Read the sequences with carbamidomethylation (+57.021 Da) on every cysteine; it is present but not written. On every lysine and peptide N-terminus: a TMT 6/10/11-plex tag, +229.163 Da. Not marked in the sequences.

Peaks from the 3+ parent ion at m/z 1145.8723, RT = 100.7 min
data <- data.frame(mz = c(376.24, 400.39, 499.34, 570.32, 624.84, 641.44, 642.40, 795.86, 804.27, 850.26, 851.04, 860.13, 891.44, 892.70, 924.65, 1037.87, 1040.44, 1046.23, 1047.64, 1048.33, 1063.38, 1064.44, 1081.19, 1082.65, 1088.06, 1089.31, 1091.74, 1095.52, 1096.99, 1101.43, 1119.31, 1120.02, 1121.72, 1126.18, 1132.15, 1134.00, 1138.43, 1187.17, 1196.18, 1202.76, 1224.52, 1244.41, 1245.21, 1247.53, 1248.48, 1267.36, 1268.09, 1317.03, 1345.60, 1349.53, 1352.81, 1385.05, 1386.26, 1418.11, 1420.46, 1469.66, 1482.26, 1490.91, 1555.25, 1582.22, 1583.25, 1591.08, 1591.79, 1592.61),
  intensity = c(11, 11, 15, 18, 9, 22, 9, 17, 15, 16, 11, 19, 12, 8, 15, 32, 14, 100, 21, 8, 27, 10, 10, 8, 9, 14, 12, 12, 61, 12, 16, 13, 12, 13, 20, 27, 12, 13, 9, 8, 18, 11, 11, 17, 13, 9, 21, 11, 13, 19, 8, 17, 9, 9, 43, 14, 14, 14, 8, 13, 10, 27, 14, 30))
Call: GLVAAYSGDS[+79.9663]DNEEELVERLESEEEK (probable)
Calculated monoisotopic mass: 3434.6020 Da; Error: -2.0 ppm; Backbone bonds with an ion: 11 of 25; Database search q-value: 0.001
Peak assignments: [(376.24, "y1"), (499.34, "b3"), (570.32, "b4"), (641.44, "b5"), (642.40, "b5 isotope"), (804.27, "b6"), (850.26, "y5"), (860.13, "y12++"), (891.44, "b7"), (924.65, "y13++"), (1046.23, "y15++"), (1063.38, "b9"), (1064.44, "b9 isotope"), (1187.17, "y17++"), (1244.41, "y18++ or b21-H3PO4++"), (1247.53, "b11-H3PO4"), (1345.60, "b11"), (1352.81, "b23-H3PO4++"), (1420.46, "y23-H3PO4++")]

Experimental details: The specimen is from Homo sapiens. Recorded for this sample: strain: HEK293T; material: cells; extract: phosphopeptide enrichment (Fe-NTA); fraction: 3. The sample was digested using trypsin. Acquisition details: instrument Orbitrap Fusion Lumos, fragmentation CID. The fragment scans are low resolution (about ±0.5 m/z).